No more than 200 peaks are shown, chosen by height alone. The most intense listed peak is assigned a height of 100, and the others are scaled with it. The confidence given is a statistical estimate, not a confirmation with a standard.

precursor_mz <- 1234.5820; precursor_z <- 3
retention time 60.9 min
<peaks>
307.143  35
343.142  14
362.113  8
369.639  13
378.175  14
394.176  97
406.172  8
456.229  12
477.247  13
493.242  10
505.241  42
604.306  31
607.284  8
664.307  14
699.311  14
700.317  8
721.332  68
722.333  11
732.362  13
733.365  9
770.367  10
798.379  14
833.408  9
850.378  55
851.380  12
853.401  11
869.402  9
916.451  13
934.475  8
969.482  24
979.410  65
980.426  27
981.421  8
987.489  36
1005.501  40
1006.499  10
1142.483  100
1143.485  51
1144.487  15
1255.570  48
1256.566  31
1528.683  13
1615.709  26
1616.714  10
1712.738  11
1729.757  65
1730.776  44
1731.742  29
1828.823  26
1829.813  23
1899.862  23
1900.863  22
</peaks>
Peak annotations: [(307.14, "y2 +C(cam)K"), (394.18, "y3 +S"), (493.24, "y4 +V"), (607.28, "y5 +N"), (664.31, "y6 +G"), (721.33, "y7 +G"), (850.38, "y8 +E"), (979.41, "y9 +E"), (1142.48, "y10 +Y"), (1255.57, "y11 +L"), (1528.68, "y13 +C(cam)L"), (1615.71, "y14 +S"), (1729.76, "y15 +N"), (1828.82, "y16 +V"), (1899.86, "y17 +A"), (406.17, "b5"), (505.24, "b6 +V"), (604.31, "b7 +V"), (732.36, "b8 +Q"), (833.41, "b9 +T"), (934.48, "b10 +T"), (1005.50, "b11 +A"), (1712.74, "y15-NH3"), (916.45, "b10-H2O"), (987.49, "b11-H2O"), (378.18, "a5"), (477.25, "a6"), (343.14, "int PMN"), (362.11, "int NSC(cam)"), (456.23, "int PMNI"), (722.33, "y7 isotope"), (733.37, "b8 isotope"), (851.38, "y8 isotope"), (1006.50, "b11 isotope"), (1143.49, "y10 isotope"), (1144.49, "y10 2nd isotope"), (1256.57, "y11 isotope"), (1616.71, "y14 isotope"), (1829.81, "y16 isotope"), (1900.86, "y17 isotope")]
Peptide matches:
* GGAGYVVQTTAPMNIGGEVAVNSC(cam)LLYEEGGNVSC(cam)K, probability 0.99
Modified residues: carbamidomethylation on C24 and carbamidomethylation on C35
Intensity explained: 84%
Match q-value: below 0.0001
From protein: Uncharacterized protein (CCNA_00398, A0A0H3C6R0)
Protein positions: 168-203
Precursor neutral mass: 3700.724 Da

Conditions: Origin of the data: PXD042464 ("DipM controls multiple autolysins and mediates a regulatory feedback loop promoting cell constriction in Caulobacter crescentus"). The specimen is from Caulobacter vibrioides. Experimental condition: strain: NA1000 derivative; material: cells; extract: anti-FLAG co-immunoprecipitation after formaldehyde crosslinking. The protein sample was treated with trypsin for digestion. The fragmentation method was HCD, and the measurements were made on Q Exactive Plus.